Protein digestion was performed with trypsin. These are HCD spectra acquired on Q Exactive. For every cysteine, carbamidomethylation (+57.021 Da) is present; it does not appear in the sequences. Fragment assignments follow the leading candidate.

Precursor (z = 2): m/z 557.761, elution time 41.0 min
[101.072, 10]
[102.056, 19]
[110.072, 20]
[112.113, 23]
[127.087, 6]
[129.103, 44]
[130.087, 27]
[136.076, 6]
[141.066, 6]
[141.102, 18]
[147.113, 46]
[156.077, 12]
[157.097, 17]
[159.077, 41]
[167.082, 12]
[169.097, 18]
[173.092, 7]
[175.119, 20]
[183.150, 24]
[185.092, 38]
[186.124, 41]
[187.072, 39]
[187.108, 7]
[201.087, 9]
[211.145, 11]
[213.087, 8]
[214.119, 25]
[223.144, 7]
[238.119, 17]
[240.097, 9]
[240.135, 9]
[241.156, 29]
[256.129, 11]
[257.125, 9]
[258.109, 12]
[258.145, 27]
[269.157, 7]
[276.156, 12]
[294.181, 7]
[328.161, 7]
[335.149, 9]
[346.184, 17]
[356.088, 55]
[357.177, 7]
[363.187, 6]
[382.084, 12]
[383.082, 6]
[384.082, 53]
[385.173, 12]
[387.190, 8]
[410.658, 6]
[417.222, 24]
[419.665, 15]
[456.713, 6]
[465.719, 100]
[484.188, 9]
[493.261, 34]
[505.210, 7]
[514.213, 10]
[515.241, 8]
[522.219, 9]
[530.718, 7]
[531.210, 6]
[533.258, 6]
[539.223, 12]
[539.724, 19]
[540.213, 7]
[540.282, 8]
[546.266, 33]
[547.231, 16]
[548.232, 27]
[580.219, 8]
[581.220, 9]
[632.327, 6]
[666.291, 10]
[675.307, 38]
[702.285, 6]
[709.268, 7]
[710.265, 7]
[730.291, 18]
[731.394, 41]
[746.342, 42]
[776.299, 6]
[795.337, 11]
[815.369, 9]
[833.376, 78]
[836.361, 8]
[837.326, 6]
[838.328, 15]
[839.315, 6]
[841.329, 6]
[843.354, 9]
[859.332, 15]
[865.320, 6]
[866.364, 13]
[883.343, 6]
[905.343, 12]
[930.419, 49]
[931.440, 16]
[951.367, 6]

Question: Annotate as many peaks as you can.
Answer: 465.719 = y10(2+) | 833.376 = y9 | 746.342 = y8 | 675.307 = y7 | 185.092 = b2 | 546.266 = y6 | 417.222 = y5 | 175.119 = y1 | 102.056 = imm. E | 238.119 = internal APS-18 | 157.097 = a2 | 346.184 = y4 | 167.082 = b2-18 | 258.109 = internal EAG | 385.173 = internal PSAE | 256.129 = internal APS | 514.213 = internal PSAEE | 240.097 = internal EAG-18 | 815.369 = y9-18 | 456.713 = y10-18(2+)

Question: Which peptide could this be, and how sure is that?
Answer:
#1 (ac)-AAPSAEEAGGGR - 99%

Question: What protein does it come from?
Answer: Zinc finger C3HC-type containing 1 (ZC3HC1, A0A8V0XQU1, Gallus gallus), residues 2 to 13.

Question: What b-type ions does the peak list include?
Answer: b2.